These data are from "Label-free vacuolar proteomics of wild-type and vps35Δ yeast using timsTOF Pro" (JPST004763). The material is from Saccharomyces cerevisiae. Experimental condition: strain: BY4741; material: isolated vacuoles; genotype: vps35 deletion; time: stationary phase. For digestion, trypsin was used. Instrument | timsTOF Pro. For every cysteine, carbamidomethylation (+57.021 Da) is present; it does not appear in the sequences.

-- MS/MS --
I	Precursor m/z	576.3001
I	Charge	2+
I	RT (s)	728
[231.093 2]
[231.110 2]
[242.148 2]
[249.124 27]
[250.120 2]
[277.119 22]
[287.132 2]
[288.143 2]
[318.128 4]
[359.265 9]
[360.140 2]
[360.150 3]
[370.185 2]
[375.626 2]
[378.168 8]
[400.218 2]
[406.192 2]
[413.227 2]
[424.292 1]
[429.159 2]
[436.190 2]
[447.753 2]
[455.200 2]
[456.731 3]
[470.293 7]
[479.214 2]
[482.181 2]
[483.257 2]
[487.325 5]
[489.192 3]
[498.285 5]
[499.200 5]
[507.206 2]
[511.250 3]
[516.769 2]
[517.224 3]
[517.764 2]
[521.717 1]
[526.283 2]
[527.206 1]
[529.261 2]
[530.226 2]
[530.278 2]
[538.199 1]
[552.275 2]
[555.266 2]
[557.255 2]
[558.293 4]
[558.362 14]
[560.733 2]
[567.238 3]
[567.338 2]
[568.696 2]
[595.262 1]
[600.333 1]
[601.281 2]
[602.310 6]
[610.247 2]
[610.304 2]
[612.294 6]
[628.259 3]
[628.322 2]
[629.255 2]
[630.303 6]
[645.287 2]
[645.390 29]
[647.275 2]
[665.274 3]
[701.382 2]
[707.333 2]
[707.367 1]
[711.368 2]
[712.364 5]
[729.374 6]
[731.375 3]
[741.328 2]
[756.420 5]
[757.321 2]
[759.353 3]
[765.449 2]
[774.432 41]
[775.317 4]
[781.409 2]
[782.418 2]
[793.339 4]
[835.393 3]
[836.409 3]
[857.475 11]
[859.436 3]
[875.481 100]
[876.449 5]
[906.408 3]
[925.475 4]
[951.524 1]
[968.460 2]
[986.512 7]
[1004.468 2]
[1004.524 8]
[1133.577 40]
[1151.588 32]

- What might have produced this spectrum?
  FETESAQLVK (confidence 99%)

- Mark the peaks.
  359.265 = y3+ | 487.325 = y4+ | 558.362 = y5+ | 645.390 = y6+ | 774.432 = y7+ | 875.481 = y8+ | 1004.524 = y9+ | 277.119 = b2+ | 378.168 = b3+ | 507.206 = b4+ | 665.274 = b6+ | 793.339 = b7+ | 906.408 = b8+ | 470.293 = y4-NH3+ | 756.420 = y7-H2O+ | 857.475 = y8-H2O+ | 986.512 = y9-H2O+ | 360.150 = b3-H2O+ | 489.192 = b4-H2O+ | 647.275 = b6-H2O+ | 775.317 = b7-H2O+ | 249.124 = a2+ | 479.214 = a4+ | 1151.588 = prec+ | 242.148 = int. QL | 318.128 = int. TES | 360.140 = int. ETE | 400.218 = int. SAQL